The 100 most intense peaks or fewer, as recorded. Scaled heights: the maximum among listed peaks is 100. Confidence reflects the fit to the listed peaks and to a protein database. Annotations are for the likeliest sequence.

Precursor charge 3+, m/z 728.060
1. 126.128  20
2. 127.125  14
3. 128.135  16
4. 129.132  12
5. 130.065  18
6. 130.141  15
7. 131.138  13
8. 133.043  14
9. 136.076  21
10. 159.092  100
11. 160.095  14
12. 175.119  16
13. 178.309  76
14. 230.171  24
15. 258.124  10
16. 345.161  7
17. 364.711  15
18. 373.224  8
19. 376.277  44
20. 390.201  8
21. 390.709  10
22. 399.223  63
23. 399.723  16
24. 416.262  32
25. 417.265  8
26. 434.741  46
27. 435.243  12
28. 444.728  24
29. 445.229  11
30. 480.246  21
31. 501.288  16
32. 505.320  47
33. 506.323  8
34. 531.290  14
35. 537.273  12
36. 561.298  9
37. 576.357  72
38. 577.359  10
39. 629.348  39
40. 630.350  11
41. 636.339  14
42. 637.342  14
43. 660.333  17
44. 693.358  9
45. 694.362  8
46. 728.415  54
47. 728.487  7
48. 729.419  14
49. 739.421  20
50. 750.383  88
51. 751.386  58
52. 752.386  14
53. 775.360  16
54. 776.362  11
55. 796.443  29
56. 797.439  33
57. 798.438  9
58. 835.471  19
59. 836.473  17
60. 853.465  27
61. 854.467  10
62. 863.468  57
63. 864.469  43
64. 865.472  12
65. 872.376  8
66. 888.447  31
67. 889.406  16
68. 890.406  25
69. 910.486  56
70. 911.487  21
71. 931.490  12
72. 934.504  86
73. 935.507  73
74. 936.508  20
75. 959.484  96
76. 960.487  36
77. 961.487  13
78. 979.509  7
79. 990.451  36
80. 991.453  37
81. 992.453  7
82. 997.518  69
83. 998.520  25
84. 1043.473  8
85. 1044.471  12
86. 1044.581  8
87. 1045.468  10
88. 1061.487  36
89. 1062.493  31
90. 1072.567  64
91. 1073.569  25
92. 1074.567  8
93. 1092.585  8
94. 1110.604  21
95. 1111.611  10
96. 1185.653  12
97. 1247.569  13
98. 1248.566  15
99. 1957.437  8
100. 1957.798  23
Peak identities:
y1 +K[+229.1629] 376.277
y2 +E 505.320
y3 +A 576.357
y4 +Y 739.421
y5 +G 796.443
y6 +G 853.465
y7 +G 910.486
y8 +S 997.518
y9 +L 1110.604
y14^3 561.298
b3 +[+229.1629]-VGD 501.288
b4 +Q 629.348
b6 +VC[+57.0215] 888.447
b7 +A 959.484
b8 +L 1072.567
b9 +L 1185.653
y8-H2O 979.509
y9-H2O 1092.585
a7 931.490
a8 1044.581
int(C[+57.0215]AL) 345.161
imm. C(cam) 133.043
imm. Y 136.076
whole tag 230.171
reporter 126.128
reporter 127.125
reporter 128.135
reporter 129.132
reporter 130.141
reporter 131.138
y2 iso1 506.323
y3 iso1 577.359
b4 iso1 630.350
y6 iso1 854.467
y7 iso1 911.487
b7 iso1 960.487
b7 iso2 961.487
y8 iso1 998.520
b8 iso1 1073.569
b8 iso2 1074.567
y9 iso1 1111.611
Putative IDs: {"[+229.1629]-VGDQVC[+57.0215]ALLSGGGYAEK[+229.1629]": "99%"}
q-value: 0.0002 | Precursor neutral mass: 2181.158 Da
Probable second peptide in the scan: [+229.1629]-C[+57.0215]FVGGLAWATNDEDLQR, 3+, precursor 727.69. Ions: y1 175.119, y3 416.262, y4 531.290, b2 537.273, b3 636.339, y5 660.333, b4 693.358, b5 750.383, y6 775.360, b6 863.468, y7 889.406, b7 934.504, y8 990.451, y9 1061.487, y10 1247.569

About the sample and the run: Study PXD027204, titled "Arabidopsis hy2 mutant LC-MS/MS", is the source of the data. organism=Arabidopsis thaliana. Proteolysis: trypsin. Spectra were recorded on Orbitrap Fusion Lumos using HCD fragmentation.